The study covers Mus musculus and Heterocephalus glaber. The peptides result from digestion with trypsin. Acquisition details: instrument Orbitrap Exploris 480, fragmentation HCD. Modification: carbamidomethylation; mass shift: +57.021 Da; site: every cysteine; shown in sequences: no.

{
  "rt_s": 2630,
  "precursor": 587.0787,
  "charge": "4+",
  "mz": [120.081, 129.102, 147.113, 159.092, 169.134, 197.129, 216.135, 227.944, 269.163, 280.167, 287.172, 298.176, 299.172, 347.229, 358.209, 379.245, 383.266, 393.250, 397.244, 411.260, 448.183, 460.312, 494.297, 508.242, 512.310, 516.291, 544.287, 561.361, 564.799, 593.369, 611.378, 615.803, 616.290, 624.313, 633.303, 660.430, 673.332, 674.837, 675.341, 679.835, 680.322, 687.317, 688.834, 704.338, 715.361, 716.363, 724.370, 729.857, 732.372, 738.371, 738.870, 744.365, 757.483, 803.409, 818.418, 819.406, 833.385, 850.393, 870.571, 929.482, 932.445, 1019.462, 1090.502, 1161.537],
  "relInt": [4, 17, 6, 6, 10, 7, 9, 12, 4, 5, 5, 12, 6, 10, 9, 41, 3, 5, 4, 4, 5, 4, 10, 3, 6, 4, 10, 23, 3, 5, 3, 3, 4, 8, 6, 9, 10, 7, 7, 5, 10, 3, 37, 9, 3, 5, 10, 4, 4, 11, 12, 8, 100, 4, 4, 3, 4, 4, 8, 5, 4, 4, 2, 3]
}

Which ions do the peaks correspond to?
147.113: y1; 347.229: y3; 460.312: y4; 561.361: y5; 660.430: y6; 757.483: y7; 379.245: y7++; 870.571: y8; 216.135: b2; 287.172: b3; 358.209: b4; 544.287: b5; 673.332: b6; 744.365: b7; 929.482: b9; 624.313: b12++; 688.834: b13++; 738.371: b14++; 129.102: y1-H2O; 269.163: b3-H2O; 615.803: b12-NH3++; 679.835: b13-H2O++; 680.322: b13-NH3++; 729.857: b14-NH3++; 516.291: a5; 169.134: PV-CO internal; 197.129: PV internal; 280.167: PVT-H2O internal; 298.176: PVT internal; 411.260: IPVT internal; 448.183: FGNE internal; 512.310: PVTIT internal; 611.378: PVTITV internal; 120.081: imm. F; 159.092: imm. W; 738.870: b14++ 13C

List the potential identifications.
1. SKAAWEAGKFGNEVIPVTITVK (prob. 0.99)

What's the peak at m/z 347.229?
m/z 347.229, ion y3, the last 3 residues (TVK), charge 1+.

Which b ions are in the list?
b2, b3, b4, b5, b6, b7, b9, b12, b13 and b14.